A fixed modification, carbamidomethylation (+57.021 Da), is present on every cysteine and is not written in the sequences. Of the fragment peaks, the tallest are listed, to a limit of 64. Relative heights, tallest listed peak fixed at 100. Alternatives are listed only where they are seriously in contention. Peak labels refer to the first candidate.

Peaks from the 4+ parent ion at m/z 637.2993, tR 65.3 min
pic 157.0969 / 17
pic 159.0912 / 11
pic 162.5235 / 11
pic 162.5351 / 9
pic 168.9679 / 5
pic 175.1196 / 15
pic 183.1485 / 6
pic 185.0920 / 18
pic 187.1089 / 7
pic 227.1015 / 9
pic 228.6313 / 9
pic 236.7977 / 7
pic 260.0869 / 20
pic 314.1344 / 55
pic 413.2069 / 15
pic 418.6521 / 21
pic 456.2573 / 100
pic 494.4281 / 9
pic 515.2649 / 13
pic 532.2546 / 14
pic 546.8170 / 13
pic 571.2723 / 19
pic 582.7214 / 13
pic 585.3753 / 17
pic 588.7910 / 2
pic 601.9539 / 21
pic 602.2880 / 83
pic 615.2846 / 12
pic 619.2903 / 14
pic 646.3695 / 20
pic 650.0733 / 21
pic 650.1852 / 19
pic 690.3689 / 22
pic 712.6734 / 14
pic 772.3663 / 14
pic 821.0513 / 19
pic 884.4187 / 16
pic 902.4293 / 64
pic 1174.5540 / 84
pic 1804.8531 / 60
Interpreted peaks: 175.1196 is y1 +R; 456.2573 is y4 +PPS; 228.6313 is y4(2+); 690.3689 is y6 +PH; 772.3663 is y14(2+); 902.4293 is y16(2+) +PY; 601.9539 is y16(3+); 185.0920 is b2 +SP; 314.1344 is b3 +E; 413.2069 is b4 +V; 157.0969 is a2; 260.0869 is int. SDG; 159.0912 is imm W
Best candidate: SPEVSDGAPYGHLWEGSSPHPPSR (prob. 90%)
Molecular formula: C112H160N32O37 | Bonds covered: 8 of 23 | Protein match: Protein kinase C delta type (LOC113094825, A0A6P6P685) | Protein positions: 321-344 | Precursor neutral mass: 2545.168 Da | Order taken from the database: S1-P2, S5-A8, P9-Y10, G11-S18, P19-H20, P21-S23

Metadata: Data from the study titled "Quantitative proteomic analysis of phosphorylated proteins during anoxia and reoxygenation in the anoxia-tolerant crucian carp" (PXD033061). Source species: Carassius carassius. The study asks how protein phosphorylation in the brain and liver of the anoxia-tolerant crucian carp changes during anoxia and reoxygenation. Fish were kept 5 days in normoxia, 5 days in anoxia, or 5 days in anoxia followed by 1 day of reoxygenation, and phosphopeptides were quantified label-free. This deposit holds only brain runs. Sample conditions: material: brain; extract: phosphopeptides (TiO2 enrichment). Enzyme: trypsin. Spectrometer: Q Exactive.